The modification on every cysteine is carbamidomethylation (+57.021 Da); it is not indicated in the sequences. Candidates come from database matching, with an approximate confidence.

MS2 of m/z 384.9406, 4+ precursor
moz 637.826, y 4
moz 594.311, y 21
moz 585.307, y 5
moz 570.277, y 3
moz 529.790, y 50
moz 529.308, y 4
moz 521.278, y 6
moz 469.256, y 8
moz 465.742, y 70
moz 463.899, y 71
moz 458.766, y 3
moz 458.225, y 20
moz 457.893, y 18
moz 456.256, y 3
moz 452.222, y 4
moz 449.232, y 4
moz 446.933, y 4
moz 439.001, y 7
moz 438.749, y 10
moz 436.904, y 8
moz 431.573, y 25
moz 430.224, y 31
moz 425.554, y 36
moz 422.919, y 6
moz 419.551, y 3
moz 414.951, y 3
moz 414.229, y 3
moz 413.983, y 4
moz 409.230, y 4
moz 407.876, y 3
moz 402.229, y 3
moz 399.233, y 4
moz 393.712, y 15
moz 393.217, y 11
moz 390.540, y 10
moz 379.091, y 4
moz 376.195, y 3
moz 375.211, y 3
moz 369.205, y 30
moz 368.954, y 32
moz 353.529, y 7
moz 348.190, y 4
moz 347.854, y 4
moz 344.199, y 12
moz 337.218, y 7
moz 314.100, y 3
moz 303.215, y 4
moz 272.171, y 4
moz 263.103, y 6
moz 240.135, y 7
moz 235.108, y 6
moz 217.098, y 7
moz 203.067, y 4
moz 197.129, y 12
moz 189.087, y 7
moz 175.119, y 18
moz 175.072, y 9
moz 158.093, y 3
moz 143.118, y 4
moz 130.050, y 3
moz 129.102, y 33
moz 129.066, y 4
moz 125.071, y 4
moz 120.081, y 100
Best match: FDSEKAGDREVQR
Confidence: 99%
PTMs: none | Molecular formula: C63H101N21O24 | Precursor mass error: +0.3 ppm | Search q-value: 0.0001 | Source protein: 26S proteasome regulatory subunit 6A (Psmc3, O88685) | Protein positions: 299-311 | Measured neutral mass: 1535.733 Da | Residues whose order the peaks leave open: G7-D8, R9-Q12
Peak annotations: 120.081 Imm-F | 129.066 internal AG | 158.093 y1-17 | 175.072 internal DS-28 | 175.119 y1 | 203.067 internal DS | 235.108 a2 | 263.103 b2 | 344.199 y5^2 | 353.529 y9^3 | 425.554 y11^3 | 430.224 y7^2 | 463.899 y12^3 | 465.742 y8^2 | 521.278 y9-17^2 | 529.790 y9^2 | 585.307 y10-18^2 | 594.311 y10^2 | 637.826 y11^2

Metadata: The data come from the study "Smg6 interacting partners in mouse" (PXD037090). Biological source: Mus musculus. Sample details: material: chromatoid body from testis; genotype: Smg6 germ-cell conditional knockout (Ngn3-Cre); extract: DDX4 immunoprecipitation (chromatoid body isolation). The proteins underwent trypsin digestion. The instrument in this experiment was LTQ Orbitrap Elite; ions were fragmented by HCD.